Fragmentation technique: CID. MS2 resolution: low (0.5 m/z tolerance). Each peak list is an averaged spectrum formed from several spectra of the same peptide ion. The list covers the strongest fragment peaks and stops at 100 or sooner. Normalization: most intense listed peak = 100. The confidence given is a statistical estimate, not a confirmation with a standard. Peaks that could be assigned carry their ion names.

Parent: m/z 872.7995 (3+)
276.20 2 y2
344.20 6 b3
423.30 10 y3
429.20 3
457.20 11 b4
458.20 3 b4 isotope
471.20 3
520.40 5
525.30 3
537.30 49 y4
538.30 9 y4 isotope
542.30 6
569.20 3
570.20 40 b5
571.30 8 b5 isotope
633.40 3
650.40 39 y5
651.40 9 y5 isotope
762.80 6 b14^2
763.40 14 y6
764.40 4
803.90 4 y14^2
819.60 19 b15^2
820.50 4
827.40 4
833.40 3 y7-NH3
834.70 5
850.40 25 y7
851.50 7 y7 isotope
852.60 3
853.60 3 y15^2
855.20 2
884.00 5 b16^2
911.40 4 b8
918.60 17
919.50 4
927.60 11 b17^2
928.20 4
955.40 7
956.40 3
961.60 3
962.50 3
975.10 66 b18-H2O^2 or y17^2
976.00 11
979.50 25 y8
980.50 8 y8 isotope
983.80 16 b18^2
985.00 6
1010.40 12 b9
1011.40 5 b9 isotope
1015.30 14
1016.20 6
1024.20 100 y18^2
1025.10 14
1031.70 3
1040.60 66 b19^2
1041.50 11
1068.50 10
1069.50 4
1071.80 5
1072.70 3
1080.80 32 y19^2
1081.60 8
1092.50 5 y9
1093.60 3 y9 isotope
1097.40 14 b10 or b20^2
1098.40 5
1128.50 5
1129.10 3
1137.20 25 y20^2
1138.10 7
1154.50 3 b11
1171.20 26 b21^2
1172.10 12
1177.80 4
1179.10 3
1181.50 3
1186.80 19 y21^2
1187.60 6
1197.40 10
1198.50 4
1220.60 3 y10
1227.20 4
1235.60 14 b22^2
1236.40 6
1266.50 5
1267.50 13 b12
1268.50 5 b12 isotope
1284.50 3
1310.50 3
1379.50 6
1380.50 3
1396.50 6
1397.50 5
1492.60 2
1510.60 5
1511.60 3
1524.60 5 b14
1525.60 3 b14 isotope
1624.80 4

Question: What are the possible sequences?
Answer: MLVLLPDEVSGLEQLESIINFEK
Certainty: near certain, 99%
Could also be: none close

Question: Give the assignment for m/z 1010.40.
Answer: The ion observed at m/z 1010.40 is b9. It represents the first 9 residues (MLVLLPDEV), charge 1+.